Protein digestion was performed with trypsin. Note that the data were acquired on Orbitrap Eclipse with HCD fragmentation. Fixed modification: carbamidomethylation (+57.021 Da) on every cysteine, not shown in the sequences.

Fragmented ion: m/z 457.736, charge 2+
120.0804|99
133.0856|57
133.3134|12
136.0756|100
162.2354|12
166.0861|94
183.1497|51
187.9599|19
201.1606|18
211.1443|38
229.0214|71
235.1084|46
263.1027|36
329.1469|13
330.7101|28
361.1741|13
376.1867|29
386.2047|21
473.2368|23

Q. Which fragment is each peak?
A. {"y1 +F": 166.09, "y2 +Y": 329.15, "b2 +DF": 263.10, "b3 +L": 376.19, "b4 +P": 473.24, "a2": 235.11, "int. LP-CO": 183.15, "int. LP": 211.14, "Imm-F": 120.08, "Imm-Y": 136.08}

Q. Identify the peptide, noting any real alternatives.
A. DFLPLYF (prob. 0.98)

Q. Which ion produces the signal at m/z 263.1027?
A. For m/z 263.1027, the assignment is b2: the first 2 residues (DF), charge 1+.

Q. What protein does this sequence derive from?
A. 2',3'-cyclic-nucleotide 3'-phosphodiesterase (CNP, P09543), residues 184 to 190.

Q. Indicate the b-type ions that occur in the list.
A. b2, b3 and b4.

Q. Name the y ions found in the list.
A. y1 and y2.